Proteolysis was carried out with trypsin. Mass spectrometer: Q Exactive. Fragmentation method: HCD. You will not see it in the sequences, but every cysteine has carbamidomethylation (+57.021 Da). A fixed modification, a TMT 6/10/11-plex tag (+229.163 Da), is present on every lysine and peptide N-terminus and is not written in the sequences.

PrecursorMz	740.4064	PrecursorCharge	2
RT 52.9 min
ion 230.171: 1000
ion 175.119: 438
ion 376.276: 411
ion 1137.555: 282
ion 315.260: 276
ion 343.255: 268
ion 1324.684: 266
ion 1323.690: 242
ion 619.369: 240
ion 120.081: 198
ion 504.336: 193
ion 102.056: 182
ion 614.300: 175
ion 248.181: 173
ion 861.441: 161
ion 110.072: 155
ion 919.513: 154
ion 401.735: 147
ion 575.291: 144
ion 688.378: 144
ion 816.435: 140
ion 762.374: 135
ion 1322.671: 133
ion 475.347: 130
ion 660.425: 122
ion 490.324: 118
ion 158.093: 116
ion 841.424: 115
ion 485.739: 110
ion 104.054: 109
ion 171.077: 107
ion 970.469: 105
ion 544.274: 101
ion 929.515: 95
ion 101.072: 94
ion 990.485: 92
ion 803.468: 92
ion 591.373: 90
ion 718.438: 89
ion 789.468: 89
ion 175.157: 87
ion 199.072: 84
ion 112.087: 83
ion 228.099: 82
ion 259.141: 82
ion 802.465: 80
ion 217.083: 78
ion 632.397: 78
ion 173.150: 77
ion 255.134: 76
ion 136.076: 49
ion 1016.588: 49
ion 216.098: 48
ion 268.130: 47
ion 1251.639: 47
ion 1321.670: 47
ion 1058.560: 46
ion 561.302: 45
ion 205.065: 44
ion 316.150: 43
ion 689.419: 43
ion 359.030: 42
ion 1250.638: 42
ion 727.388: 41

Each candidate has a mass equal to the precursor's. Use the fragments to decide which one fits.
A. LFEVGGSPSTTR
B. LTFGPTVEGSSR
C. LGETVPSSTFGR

Best fit: A
Matched b and y ions: 11 for A, 4 for B and 3 for C.

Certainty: very strong, 99%
Matched peaks: 102.06 = Imm-E; 112.09 = Imm-R-NH3; 120.08 = Imm-F; 158.09 = y1-NH3; 175.12 = y1; 230.17 = intact tag; 259.14 = y2-NH3; 315.26 = a1; 343.26 = b1; 490.32 = b2; 544.27 = y5-NH3; 561.30 = y5; 591.37 = a3; 619.37 = b3; 718.44 = b4; 762.37 = y8; 861.44 = y9; 919.51 = b7; 990.49 = y10; 1137.56 = y11